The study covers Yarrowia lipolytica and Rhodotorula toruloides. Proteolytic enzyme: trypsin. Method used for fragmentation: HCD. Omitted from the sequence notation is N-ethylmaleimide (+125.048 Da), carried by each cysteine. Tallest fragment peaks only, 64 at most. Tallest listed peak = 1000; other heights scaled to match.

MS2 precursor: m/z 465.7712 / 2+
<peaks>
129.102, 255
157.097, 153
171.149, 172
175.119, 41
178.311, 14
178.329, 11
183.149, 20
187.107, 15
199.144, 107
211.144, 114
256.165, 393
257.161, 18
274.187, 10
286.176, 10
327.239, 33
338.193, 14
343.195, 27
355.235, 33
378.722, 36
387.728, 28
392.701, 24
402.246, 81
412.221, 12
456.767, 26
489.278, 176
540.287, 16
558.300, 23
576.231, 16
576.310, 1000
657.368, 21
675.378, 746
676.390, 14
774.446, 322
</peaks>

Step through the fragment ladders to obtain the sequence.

The precursor m/z of 465.7712 at charge 2+ translates to a neutral mass of 929.528 Da.

y ions, from the C-terminus, starting at water plus a proton (19.018):
y1 175.119: +156.101 = R
y2 274.187: +99.068 = V
y 402.246: +128.059 = a gap, perhaps Q, or A + G
y 489.278: +87.032 = S
y 576.310: +87.032 = S
y 675.378: +99.068 = V
y 774.446: +99.068 = V
Spacing between the final y ion and MH+: 156.09 = a gap, perhaps R, or G + V

Here is the b series, read from the N-terminus and starting from a proton (1.007):
b 157.097: +156.090 = a gap, perhaps R, or G + V
b 256.165: +99.068 = V
b 355.235: +99.070 = V

Partial sequence: [gap 156.090]VVSS[gap 128.059]VR.

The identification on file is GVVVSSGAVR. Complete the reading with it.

GV accounts for the 156.090 gap (calc. 156.090).
GA accounts for the 128.059 gap (calc. 128.059).
Peptide mass: 929.529 Da (calculated).

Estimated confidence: secure, 99%
Explained peaks: {"129.102": "a_2", "157.097": "b_2", "171.149": "VV-CO internal", "175.119": "y_1", "187.107": "VS internal", "199.144": "VV internal", "256.165": "b_3", "257.161": "y_2-NH3", "274.187": "y_2", "286.176": "VVS internal", "327.239": "a_4", "338.193": "y_7(2+)", "355.235": "b_4", "378.722": "y_8-H2O(2+)", "387.728": "y_8(2+)", "402.246": "y_4", "456.767": "precursor-H2O(2+)", "489.278": "y_5", "558.300": "y_6-H2O", "576.310": "y_6", "675.378": "y_7", "774.446": "y_8"}